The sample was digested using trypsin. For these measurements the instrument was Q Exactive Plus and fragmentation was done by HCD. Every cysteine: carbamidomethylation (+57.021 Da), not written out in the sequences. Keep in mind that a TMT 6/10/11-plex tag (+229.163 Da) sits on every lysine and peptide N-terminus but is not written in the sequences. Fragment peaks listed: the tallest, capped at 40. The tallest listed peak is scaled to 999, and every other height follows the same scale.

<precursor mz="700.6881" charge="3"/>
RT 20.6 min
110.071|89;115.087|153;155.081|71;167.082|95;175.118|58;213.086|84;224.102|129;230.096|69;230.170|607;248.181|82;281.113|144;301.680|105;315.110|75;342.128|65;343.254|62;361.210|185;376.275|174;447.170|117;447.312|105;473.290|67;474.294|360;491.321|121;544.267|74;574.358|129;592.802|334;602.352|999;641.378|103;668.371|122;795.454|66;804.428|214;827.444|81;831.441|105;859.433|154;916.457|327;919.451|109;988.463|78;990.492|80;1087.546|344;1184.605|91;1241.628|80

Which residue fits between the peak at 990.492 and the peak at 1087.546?
gap=97.054; residue=proline (P); residue mass=97.053

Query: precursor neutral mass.
2099.042 Da, obtained as 3 × (m/z − 1.00728).

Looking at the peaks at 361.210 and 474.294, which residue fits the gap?
The residue matching the gap of 113.084 is leucine or isoleucine (L/I), residue mass 113.084.

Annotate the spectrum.
447.17 (y4), 804.43 (y5 +K), 919.45 (y6 +D), 990.49 (y7 +A), 1087.55 (y8 +P), 1184.61 (y9 +P), 592.80 (y9 2+), 1241.63 (y10 +G), 361.21 (b1 +M), 474.29 (b2 +L), 602.35 (b3 +Q), 859.43 (b5 +PC), 916.46 (b6 +G), 827.44 (b11 2+), 574.36 (a3), 831.44 (a5), 155.08 (GP internal), 213.09 (PD internal), 315.11 (PCG internal), 342.13 (PDE internal), 473.29 (DK internal), 641.38 (PADK internal), 230.17 (tag ion)

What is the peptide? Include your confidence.
MLQPCGPPADKPDES
Assignment confidence: 0.99